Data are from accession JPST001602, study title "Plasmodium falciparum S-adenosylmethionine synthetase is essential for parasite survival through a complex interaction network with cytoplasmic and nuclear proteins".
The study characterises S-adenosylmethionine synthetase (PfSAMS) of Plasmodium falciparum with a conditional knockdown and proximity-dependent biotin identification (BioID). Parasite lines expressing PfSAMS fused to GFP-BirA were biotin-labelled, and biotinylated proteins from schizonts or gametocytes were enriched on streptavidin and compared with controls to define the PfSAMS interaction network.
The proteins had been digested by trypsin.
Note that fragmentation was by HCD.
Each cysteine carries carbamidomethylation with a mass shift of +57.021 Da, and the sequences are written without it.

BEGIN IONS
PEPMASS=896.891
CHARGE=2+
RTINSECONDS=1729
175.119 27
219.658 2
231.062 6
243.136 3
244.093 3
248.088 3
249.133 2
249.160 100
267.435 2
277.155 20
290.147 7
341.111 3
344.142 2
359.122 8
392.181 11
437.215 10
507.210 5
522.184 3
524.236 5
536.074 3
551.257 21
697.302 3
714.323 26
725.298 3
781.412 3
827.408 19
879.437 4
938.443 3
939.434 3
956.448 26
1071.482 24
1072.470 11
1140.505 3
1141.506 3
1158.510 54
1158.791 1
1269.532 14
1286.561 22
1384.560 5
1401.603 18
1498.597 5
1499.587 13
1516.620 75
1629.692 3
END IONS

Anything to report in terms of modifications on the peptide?
No, nothing to report.

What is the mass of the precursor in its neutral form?
1791.767 Da, which is the difference m/z − 1.00728 multiplied by 2.

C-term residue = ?
R = arginine.

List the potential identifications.
- YIDDQSDELYNFDR 99%

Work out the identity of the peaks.
249.160 (a2); 1516.620 (y12); 1158.510 (y9); 175.119 (y1); 714.323 (y5); 956.448 (y7); 1071.482 (y8); 1286.561 (y10); 551.257 (y4); 277.155 (b2); 827.408 (y6); 1401.603 (y11); 1269.532 (y10-17); 1499.587 (y12-17); 392.181 (b3); 437.215 (y3); 359.122 (internal DDQ); 290.147 (y2); 231.062 (internal DD); 507.210 (b4); 1498.597 (y12-18); 1384.560 (y11-17); 1629.692 (y13); 1141.506 (y9-18 iso1); 243.136 (internal EL); 1140.505 (y9-18); 938.443 (y7-18); 244.093 (internal DQ); 697.302 (y5-17)

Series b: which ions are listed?
b2, b3 and b4.